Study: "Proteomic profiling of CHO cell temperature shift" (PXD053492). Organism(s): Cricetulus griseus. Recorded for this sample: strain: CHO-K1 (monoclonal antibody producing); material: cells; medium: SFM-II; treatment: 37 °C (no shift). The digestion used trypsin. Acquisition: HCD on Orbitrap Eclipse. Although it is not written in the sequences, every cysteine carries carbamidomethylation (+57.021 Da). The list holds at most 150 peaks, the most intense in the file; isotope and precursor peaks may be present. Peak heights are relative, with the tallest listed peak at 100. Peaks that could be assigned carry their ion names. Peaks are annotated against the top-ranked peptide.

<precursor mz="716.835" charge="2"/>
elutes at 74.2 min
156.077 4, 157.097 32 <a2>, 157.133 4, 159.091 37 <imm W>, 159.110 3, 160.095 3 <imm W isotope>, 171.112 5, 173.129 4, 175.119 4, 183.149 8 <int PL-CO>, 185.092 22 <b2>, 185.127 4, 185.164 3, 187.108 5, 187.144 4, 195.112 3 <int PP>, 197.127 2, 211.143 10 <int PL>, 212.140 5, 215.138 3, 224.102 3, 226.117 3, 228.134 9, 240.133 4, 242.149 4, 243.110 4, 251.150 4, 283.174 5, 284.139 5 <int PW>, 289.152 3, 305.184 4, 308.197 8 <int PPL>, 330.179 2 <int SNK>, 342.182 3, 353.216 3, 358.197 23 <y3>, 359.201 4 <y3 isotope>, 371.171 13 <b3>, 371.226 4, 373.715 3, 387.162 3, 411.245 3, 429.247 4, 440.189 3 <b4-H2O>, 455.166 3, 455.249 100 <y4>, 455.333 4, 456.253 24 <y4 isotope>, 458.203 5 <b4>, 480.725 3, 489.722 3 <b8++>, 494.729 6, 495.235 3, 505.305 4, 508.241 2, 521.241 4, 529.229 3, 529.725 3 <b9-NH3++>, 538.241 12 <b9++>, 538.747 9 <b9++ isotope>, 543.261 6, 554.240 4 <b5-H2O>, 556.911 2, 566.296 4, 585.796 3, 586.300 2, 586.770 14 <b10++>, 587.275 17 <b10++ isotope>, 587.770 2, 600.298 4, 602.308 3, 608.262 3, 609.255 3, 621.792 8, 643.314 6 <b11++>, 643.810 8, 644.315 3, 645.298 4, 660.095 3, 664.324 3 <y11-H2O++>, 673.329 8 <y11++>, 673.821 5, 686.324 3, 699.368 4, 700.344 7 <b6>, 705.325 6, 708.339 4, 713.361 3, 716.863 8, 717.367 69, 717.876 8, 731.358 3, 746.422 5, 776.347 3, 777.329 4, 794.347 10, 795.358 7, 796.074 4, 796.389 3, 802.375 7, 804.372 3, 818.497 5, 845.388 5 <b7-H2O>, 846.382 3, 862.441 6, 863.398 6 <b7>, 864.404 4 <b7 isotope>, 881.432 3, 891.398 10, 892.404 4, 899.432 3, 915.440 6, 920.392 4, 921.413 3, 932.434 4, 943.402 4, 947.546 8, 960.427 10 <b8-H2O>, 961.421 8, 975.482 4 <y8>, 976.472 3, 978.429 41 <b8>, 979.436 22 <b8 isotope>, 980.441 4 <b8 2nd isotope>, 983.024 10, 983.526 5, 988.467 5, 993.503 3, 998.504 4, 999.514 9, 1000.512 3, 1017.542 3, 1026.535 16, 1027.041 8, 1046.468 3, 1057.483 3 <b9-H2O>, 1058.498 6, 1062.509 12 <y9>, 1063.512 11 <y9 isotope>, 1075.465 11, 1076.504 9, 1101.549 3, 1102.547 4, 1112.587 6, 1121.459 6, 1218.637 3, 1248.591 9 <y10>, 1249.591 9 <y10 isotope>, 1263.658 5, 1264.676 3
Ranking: {"SPWSNKYDPPLE": "almost certain"}
Mods: none | Formula: C66H93N15O21 | Calculated monoisotopic mass: 1431.6670 Da | Cleavage: one end was not made by the enzyme